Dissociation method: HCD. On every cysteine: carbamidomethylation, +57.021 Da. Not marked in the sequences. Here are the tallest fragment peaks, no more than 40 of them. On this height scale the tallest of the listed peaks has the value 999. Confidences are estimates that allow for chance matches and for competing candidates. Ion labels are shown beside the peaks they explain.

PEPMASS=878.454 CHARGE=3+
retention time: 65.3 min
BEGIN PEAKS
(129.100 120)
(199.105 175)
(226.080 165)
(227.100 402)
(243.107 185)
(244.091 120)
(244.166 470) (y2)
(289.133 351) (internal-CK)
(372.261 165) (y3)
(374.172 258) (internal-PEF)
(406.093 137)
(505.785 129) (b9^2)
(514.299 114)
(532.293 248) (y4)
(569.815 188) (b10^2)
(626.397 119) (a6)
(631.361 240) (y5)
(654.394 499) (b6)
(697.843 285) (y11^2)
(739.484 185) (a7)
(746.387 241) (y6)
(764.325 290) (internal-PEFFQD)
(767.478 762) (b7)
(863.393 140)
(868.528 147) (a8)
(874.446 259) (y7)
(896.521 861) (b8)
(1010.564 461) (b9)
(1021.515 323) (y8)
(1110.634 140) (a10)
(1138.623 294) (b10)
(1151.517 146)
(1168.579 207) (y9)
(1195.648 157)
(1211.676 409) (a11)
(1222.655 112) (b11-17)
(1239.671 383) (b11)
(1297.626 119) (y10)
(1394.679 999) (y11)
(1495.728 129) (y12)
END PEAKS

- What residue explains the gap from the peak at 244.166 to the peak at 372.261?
  Spacing 128.095 -> lysine (K), residue mass 128.095.

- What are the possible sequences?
  VLRDGLLENQTPEFFQDVCKPK, confident, 99%

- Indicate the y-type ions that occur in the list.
  y2, y3, y4, y5, y6, y7, y8, y9, y10, y11 and y12.

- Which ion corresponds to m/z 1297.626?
  The signal at m/z 1297.626 corresponds to y10, namely the last 10 residues (EFFQDVCKPK), charge 1+.